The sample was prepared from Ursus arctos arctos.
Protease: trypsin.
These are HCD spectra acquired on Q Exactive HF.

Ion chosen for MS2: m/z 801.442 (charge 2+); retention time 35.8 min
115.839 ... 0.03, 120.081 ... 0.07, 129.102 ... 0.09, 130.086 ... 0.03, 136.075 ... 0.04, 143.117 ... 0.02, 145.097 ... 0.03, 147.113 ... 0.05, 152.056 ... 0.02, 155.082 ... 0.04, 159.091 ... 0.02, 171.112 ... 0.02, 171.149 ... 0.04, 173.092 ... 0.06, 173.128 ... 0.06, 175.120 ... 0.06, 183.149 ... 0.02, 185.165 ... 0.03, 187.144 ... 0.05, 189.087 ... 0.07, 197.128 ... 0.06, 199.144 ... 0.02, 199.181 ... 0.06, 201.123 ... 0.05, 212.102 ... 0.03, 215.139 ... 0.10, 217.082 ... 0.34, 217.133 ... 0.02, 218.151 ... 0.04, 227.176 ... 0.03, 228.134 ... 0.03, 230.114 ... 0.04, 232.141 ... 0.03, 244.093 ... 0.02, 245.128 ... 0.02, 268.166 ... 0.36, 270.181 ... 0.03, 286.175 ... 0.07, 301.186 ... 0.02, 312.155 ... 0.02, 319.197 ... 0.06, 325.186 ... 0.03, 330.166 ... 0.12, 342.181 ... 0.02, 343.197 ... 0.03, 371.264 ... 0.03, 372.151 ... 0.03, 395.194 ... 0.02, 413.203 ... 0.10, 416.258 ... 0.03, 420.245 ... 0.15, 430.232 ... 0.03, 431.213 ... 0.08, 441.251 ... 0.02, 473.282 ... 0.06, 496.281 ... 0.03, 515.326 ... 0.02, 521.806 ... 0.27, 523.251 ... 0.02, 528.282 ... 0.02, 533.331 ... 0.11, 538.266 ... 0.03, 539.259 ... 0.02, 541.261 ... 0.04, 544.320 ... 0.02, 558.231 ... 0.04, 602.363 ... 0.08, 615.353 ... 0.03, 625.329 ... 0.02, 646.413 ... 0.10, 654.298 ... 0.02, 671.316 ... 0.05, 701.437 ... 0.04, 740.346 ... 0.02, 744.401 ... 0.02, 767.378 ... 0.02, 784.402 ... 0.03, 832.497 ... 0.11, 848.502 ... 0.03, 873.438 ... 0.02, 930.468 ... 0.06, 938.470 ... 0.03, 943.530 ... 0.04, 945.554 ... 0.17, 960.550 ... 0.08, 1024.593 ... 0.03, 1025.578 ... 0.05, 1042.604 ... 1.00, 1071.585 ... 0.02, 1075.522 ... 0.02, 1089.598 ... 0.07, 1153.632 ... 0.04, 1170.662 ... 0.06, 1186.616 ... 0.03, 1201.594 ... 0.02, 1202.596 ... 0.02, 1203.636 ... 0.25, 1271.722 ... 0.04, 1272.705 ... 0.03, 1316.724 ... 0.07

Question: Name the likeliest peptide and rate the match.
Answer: ATLINEQWLLTTAK
Estimated confidence: high

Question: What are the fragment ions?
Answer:
129.10	y1-H2O
130.09	y1-NH3
145.10	a2
147.11	y1
155.08	b2-H2O
159.09	immonium W
173.09	b2
201.12	y2-NH3
218.15	y2
268.17	b3-H2O
286.18	b3
301.19	y3-H2O
319.20	y3
372.15	internal NEQ
420.25	y4
496.28	b5-NH3
533.33	y5
558.23	internal NEQW
646.41	y6
832.50	y7
938.47	b8-H2O
943.53	y8-NH3
960.55	y8
1071.59	y9-H2O
1089.60	y9
1186.62	y10-NH3
1203.64	y10
1316.72	y11

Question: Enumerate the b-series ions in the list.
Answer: b2 and b3.